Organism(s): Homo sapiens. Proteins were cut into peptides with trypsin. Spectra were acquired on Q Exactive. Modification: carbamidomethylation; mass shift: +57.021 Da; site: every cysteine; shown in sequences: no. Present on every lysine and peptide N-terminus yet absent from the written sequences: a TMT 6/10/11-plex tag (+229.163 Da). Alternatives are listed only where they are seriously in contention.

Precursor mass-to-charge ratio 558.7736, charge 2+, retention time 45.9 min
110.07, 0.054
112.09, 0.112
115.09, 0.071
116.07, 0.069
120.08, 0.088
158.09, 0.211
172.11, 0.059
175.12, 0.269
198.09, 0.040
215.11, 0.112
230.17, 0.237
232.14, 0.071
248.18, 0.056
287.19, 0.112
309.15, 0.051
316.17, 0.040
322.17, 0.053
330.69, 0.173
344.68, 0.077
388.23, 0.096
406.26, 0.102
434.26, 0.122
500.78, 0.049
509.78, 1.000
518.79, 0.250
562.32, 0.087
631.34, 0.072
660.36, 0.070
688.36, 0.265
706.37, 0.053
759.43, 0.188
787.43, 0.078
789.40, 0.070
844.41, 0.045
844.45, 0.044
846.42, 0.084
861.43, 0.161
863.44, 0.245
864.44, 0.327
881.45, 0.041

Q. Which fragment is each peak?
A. 175.12 = y1, 232.14 = y2, 388.23 = y4, 287.19 = b1, 434.26 = b2, 562.32 = b3, 158.09 = y1-NH3, 215.11 = y2-NH3, 631.34 = b4-H3PO4, 688.36 = b5-H3PO4, 787.43 = b6-H3PO4, 844.45 = b7-H3PO4, 406.26 = a2, 509.78 = parent-H3PO4++, 112.09 = Imm-R-NH3, 120.08 = Imm-F, 230.17 = tag ion

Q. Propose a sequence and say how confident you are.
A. GFQS(+79.97)GVGR (prob. 99%)

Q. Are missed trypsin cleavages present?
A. Count: 0.

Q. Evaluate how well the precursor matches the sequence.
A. Theory gives m/z 558.7737; the error is then -0.1 ppm.

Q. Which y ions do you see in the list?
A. y1, y2 and y4.